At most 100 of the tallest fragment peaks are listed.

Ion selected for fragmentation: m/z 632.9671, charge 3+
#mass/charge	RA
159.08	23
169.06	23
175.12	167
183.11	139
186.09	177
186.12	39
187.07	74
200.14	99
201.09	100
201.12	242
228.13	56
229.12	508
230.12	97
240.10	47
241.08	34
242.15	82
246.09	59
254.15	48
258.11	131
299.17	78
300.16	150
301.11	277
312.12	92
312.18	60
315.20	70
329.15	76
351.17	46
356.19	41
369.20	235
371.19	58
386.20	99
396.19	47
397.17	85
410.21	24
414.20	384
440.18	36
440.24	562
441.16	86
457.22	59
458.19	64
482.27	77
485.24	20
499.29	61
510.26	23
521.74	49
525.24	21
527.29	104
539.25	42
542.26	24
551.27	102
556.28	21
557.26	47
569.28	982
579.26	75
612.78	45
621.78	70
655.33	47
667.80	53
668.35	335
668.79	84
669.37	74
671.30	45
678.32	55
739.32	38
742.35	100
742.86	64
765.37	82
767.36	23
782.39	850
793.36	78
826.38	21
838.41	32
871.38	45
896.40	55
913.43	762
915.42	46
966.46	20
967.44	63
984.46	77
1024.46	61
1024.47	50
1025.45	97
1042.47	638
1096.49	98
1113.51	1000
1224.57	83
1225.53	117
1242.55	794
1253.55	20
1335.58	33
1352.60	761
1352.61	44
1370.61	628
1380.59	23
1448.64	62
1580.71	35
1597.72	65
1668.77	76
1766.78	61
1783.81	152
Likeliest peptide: IDANIQEAEMNVEAGHR
Match probability: 99%
PTMs: none | Formula: C77H125N25O29S | Calculated monoisotopic mass: 1895.8796 Da | Explained intensity: 87% | Cleavages seen: 16 of 16 | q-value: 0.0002 | Residues whose order the peaks leave open: none
Annotated peaks: 159.08 (int DA-CO); 175.12 (y1); 186.09 (int AN); 187.07 (int DA); 200.14 (int NI-CO); 201.09 (int EA); 201.12 (a2); 228.13 (int NI); 229.12 (b2); 240.10 (int QE-H2O); 242.15 (int IQ); 246.09 (int MN); 258.11 (int QE); 299.17 (int ANI); 300.16 (b3); 301.11 (int DAN); 312.18 (y2); 329.15 (int QEA); 356.19 (int NIQ); 369.20 (y3); 371.19 (int IQE); 386.20 (a4); 396.19 (b4-H2O); 397.17 (b4-NH3); 414.20 (b4); 440.24 (y4); 457.22 (y8 2+); 458.19 (int QEAE); 485.24 (int NIQE); 499.29 (a5); 510.26 (b5-NH3); 521.74 (y9 2+); 527.29 (b5); 551.27 (y5-H2O); 557.26 (y10 2+); 569.28 (y5); 612.78 (y11-H2O 2+); 621.78 (y11 2+); 655.33 (b6); 668.35 (y6); 742.35 (y13 2+); 765.37 (y7-NH3); 767.36 (b7-NH3); 782.39 (y7); 826.38 (y15-NH3 2+); 896.40 (y8-NH3); 913.43 (y8); 966.46 (b9-H2O); 967.44 (b9-NH3); 984.46 (b9); 1024.47 (y9-H2O); 1025.45 (y9-NH3); 1042.47 (y9); 1096.49 (y10-NH3); 1113.51 (y10); 1225.53 (y11-NH3); 1242.55 (y11); 1352.60 (y12-H2O); 1370.61 (y12); 1580.71 (y14-NH3); 1597.72 (y14); 1668.77 (y15); 1766.78 (y16-NH3); 1783.81 (y16)

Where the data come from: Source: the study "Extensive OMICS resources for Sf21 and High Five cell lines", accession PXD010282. The study covers Spodoptera frugiperda and Trichoplusia ni. Recorded for this sample: strain: High Five; material: cells; extract: tryptic peptides, high pH reversed-phase prefractionated; method: MaxQuant Andromeda peak list, HCD FTMS. Peptides were generated by digestion with trypsin. Charge deconvolution was applied to those fragments whose charge was readable.